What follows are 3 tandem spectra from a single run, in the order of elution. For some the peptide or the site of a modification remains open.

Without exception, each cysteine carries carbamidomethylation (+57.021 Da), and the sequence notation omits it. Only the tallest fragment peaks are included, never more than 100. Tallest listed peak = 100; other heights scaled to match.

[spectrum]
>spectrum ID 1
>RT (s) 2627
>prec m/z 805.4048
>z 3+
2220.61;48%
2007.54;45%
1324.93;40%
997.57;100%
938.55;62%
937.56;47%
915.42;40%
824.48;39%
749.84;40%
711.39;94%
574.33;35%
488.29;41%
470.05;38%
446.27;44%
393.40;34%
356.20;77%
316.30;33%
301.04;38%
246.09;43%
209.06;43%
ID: AQRPSTCNAM(ox)ETLLIHQSIAR via the M+1 peak
Assignment confidence: fairly confident
Monoisotopic mass: 2412.2002 Da
Fragment annotation:
  356.20 b3+
  446.27 y4+
  574.33 y5+
  711.39 y6+
  824.48 y7+
  915.42 b8+
  937.56 y8+

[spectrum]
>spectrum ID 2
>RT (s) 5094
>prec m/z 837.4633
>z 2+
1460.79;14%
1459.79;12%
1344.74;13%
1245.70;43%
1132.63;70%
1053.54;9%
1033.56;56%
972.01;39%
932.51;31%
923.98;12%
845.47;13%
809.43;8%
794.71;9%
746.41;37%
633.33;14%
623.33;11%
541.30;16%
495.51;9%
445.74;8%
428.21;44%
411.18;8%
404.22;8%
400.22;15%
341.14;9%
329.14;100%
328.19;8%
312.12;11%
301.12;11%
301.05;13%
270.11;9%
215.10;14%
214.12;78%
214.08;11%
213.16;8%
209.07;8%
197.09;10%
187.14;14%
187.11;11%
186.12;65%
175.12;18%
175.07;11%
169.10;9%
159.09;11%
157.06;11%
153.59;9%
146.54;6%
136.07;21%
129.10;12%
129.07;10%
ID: NVDVIVTSVLQTTAGR via the M+1 peak
Assignment confidence: confident
Monoisotopic mass: 1671.9155 Da
Fragment annotation:
  129.07 internal AG
  169.10 internal SV-H2O
  175.12 y1+
  186.12 a2+
  187.11 internal SV
  197.09 b2-NH3+
  213.16 internal VI
  214.12 b2+
  215.10 internal VD
  312.12 b3-NH3+
  328.19 internal DVI
  329.14 b3+
  400.22 a4+
  404.22 y4+
  411.18 b4-NH3+
  428.21 b4+
  541.30 b5+
  623.33 b6-NH3+
  633.33 y6+
  746.41 y7+
  845.47 y8+
  932.51 y9+
  1033.56 y10+
  1132.63 y11+
  1245.70 y12+
  1459.79 y14+
  1460.79 y14+ 13C

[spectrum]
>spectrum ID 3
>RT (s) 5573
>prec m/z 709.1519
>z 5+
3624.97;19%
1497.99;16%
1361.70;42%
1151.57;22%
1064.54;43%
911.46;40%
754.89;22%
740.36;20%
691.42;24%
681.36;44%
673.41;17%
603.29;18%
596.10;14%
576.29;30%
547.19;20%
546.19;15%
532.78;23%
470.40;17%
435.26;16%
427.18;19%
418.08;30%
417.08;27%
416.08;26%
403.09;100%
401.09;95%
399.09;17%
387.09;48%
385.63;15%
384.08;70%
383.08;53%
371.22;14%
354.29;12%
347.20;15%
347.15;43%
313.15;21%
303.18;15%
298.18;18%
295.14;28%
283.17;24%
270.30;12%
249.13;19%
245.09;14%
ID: GALPVDDPNAAAWSQVQPSQFPLSPQVHWQNR via the M+1 peak
Assignment confidence: doubtful
Next best: GALPVDDPNAAAWSQVQPSQ(deam)FPLSPQVHWQNR (doubtful)
The 1 Da shift has two readings: isotope or deamidation.
Fragment annotation, taking the likeliest candidate:
  295.14 internal QPS-H2O
  298.18 internal PLS
  313.15 internal QPS
  427.18 internal PVDD
  532.78 y8++
  576.29 y9++
  603.29 y4+
  681.36 y11++
  740.36 y5+
  754.89 y12++
  1064.54 y8+
  1151.57 y9+
  1361.70 y11+

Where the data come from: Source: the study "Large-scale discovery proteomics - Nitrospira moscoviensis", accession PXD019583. The specimen is from Nitrospira moscoviensis. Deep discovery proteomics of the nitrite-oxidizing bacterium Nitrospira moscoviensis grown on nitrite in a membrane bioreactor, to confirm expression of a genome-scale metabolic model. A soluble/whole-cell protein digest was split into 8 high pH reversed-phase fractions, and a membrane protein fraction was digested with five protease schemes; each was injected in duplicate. Sample details: run type: fraction series; strain: M-1; genome: NZ_CP011801.1; material: cells; medium: NOB mineral salts medium with nitrite; setting: membrane bioreactor, steady state; extract: soluble protein fraction, high pH reversed-phase fractionated; fraction: high pH fraction 7. The proteins were cleaved with trypsin. The measurements were made on Q Exactive.